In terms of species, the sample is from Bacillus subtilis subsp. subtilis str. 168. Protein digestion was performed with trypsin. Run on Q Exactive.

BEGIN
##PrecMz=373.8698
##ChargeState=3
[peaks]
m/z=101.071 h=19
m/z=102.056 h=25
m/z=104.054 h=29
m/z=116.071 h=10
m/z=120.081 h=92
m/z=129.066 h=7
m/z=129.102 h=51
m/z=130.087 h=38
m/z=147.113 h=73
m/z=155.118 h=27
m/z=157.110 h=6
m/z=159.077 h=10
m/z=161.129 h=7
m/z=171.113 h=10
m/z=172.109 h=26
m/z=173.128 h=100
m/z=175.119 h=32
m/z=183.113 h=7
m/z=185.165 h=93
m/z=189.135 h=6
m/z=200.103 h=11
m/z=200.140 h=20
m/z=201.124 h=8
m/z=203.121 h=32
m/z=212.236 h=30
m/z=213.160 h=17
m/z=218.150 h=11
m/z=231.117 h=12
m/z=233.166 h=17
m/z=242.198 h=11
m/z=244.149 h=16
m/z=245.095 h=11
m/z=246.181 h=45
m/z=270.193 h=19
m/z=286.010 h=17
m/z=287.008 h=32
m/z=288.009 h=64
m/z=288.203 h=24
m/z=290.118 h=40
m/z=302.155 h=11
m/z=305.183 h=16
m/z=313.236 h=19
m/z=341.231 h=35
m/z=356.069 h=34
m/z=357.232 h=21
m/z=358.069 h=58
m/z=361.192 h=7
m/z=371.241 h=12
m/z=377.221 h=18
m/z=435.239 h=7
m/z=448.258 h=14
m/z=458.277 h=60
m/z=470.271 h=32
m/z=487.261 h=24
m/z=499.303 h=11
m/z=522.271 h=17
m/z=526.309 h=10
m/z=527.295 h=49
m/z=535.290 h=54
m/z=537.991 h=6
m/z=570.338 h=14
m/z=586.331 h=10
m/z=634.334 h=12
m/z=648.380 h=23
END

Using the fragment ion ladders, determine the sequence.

Precursor m/z 373.8698 at 3+ works out to 1118.588 Da neutral mass.

The y ladder begins at 19.018 (water plus a proton) and is read from the C-terminus:
y1 175.119: +156.101 = R
y2 288.203: +113.084 = L/I
y3 435.239: +147.036 = M(+15.99)
y4 522.271: +87.032 = S
The last y ion falls 597.32 short of MH+, which corresponds to an unresolved gap

b series, reading in from the N-terminus, initial value a proton (1.007):
b2 270.193: +269.186 = a gap that fits L/I + R (order open)
b3 341.231: +71.038 = A
b4 470.271: +129.040 = E
b5 527.295: +57.024 = G

b 527.295 plus y 522.271 differs from the neutral mass plus two protons by 71.04 = A

Result: (269.186 Da)AEGASM(ox)LR, incomplete where a mass is shown. L is written for L/I.

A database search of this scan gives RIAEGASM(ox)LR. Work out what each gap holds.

269.186 Da is RI, whose residues add up to 269.185.
Whole peptide: calculated 1118.587 Da, measured 1118.588.

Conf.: confident
Peak annotations: 102.06: immonium E | 104.05: immonium M | 157.11: y1-H2O | 175.12: y1 | 242.20: a2 | 270.19: b2 | 288.20: y2 | 313.24: a3 | 341.23: b3 | 371.24: y3-CH4SO | 435.24: y3 | 470.27: b4 | 499.30: a5 | 522.27: y4 | 527.30: b5 | 586.33: y6-CH4SO